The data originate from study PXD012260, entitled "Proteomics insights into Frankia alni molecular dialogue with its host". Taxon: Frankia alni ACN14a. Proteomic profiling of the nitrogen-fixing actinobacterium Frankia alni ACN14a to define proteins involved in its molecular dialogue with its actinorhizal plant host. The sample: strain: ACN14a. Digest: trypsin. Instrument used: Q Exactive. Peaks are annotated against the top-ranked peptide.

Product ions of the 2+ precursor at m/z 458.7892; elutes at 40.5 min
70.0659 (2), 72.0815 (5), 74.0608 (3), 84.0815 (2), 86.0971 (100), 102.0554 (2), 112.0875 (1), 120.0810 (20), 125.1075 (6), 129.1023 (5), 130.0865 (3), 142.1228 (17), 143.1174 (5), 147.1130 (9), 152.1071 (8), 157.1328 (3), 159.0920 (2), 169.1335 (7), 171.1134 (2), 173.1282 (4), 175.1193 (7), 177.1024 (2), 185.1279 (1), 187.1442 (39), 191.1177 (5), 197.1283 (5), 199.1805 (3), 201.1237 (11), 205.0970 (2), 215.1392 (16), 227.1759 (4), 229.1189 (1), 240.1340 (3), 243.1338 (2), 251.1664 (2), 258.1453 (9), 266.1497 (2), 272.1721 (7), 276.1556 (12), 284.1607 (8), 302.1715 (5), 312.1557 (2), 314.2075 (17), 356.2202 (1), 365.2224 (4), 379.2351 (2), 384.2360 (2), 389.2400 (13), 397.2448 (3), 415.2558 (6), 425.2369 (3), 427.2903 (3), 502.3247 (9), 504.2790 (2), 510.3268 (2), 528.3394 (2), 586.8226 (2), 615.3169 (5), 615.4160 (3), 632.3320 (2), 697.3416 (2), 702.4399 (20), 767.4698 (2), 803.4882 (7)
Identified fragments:
74.0608,T immonium
84.0815,K-NH3 immonium
86.0971,L/I immonium
102.0554,E immonium
129.1023,y1-H2O
130.0865,y1-NH3
147.1130,y1
173.1282,internal-SL-CO
187.1442,a2
197.1283,b2-H2O
199.1805,internal-LL-CO
201.1237,internal-SL
215.1392,b2
227.1759,internal-LL
243.1338,internal-IE
258.1453,y2-H2O
276.1556,y2
284.1607,b3-H2O
302.1715,b3
314.2075,internal-SLL
356.2202,internal-LIE
389.2400,y3
397.2448,b4-H2O
415.2558,b4
427.2903,internal-SLLI
502.3247,y4
510.3268,b5-H2O
528.3394,b5
702.4399,y6
803.4882,y7
Matches:
1. LTSLLIEK (99%)
Modified residues: none | Elemental formula: C42H77N9O13 | Theoretical neutral mass: 915.5641 Da | Cleavages seen: 7 of 7 | From protein: Phosphoenolpyruvate carboxykinase [GTP] (pckG, Q0RCJ7) | Location: 49-56 | Neutral mass: 915.564 Da | Residues whose order the peaks leave open: none